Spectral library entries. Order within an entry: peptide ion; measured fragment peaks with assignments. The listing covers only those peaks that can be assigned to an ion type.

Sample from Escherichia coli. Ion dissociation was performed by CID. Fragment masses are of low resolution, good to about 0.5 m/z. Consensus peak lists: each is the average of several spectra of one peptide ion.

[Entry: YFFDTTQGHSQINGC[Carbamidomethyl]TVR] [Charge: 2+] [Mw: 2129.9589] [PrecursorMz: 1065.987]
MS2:
592.5:25 = y5
706.5:66 = y6
707.5:20 = y6 isotope
780.2:80 = y14 2+
819.5:33 = y7
820.5:18 = y7 isotope
837.8:30 = y15 2+
911.2:36 = y16 2+
947.6:31 = y8
948.7:14 = y8 isotope
1034.6:100 = y9
1035.6:62 = y9 isotope
1097.5:36 = b9
1098.6:14 = b9 isotope
1171.7:33 = y10
1172.6:26 = y10 isotope
1228.6:97 = y11
1229.7:53 = y11 isotope
1312.6:22 = b11
1339.6:19 = y12-NH3
1356.8:20 = y12
1425.5:29 = b12
1426.6:19 = b12 isotope
1457.8:20 = y13
1458.7:18 = y13 isotope
1539.6:16 = b13
Confidence: 99%